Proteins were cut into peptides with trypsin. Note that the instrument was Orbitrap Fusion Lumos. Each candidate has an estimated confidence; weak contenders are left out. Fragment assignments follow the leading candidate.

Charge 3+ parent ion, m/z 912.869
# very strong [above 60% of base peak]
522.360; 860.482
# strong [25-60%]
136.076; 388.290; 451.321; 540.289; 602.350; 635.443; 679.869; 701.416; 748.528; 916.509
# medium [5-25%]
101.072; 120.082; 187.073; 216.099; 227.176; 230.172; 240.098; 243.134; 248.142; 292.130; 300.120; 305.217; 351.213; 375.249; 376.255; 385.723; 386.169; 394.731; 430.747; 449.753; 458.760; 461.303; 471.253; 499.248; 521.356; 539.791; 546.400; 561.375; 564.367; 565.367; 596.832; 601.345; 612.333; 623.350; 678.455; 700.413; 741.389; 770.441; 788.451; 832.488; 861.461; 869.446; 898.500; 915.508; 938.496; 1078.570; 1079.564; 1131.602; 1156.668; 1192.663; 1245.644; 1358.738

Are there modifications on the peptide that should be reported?
Yes: acetylation on the N-terminus, a TMTpro tag on K5 and a TMTpro tag on K19.

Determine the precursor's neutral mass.
2735.585 Da, obtained as 3 × (m/z − 1.00728).

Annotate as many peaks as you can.
| m/z | ion |
|---|---|
| 451.321 | y1 |
| 522.360 | y2 |
| 635.443 | y3 |
| 748.528 | y4 |
| 300.120 | b3 |
| 860.482 | b5 |
| 430.747 | b5^2 |
| 1131.602 | b8 |
| 1245.644 | b9 |
| 1358.738 | b10 |
| 679.869 | b10^2 |
| 938.496 | b14^2 |
| 832.488 | a5 |
| 386.169 | int(PSSN) |
| 612.333 | int(PSSNLL) |
| 101.072 | Q immonium |
| 120.082 | F immonium |
| 305.217 | cleaved tag |

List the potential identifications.
(ac)-AGEQK(tmtpro)PSSNLLEQFILLAK(tmtpro)
How sure: secure, 99%
Further peaks fit a co-eluting peptide: (tmtpro)-APEVSQYIYQVYDSILK(tmtpro)N [z=3] - y2 565.367, b3 602.350, y3 678.455, b4 701.416, b5 788.451, b6 916.509, b8 1192.663